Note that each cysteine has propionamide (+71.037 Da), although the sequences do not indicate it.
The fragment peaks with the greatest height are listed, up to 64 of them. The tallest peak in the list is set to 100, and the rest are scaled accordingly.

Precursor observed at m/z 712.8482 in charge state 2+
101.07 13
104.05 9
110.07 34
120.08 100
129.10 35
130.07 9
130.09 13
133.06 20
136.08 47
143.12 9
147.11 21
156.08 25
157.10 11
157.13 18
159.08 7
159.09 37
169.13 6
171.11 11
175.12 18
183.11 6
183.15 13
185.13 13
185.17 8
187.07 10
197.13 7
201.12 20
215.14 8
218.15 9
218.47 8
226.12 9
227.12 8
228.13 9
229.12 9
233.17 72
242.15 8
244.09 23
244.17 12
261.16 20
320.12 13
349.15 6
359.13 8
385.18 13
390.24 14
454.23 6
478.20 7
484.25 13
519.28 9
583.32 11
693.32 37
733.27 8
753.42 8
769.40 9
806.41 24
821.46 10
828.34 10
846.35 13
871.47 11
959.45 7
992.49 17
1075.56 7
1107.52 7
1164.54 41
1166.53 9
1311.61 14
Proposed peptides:
1. IFGDWLCETAAK, probability 0.99
Modified residues: only the fixed ones | Calculated monoisotopic mass: 1423.6806 Da | Precursor mass error: +0.9 ppm | Share of listed intensity explained: 49% | Backbone bonds with an ion: 10 of 11 | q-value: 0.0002 | Precursor neutral mass: 1423.682 Da
Annotation: imm(F) 120.08; a2 233.17; y10 1164.54; y6 693.32; imm(W) 159.09; y1-H2O 129.10; y7 806.41; y1 147.11; y2-NH3 201.12; b2 261.16; y8 992.49; y4 390.24; y11 1311.61; FGD internal 320.12; y1-NH3 130.09; y2 218.15; y5 519.28; GDW internal 359.13; y9 1107.52

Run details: Enzyme used for proteolysis: trypsin. Acquisition instrument: Q Exactive.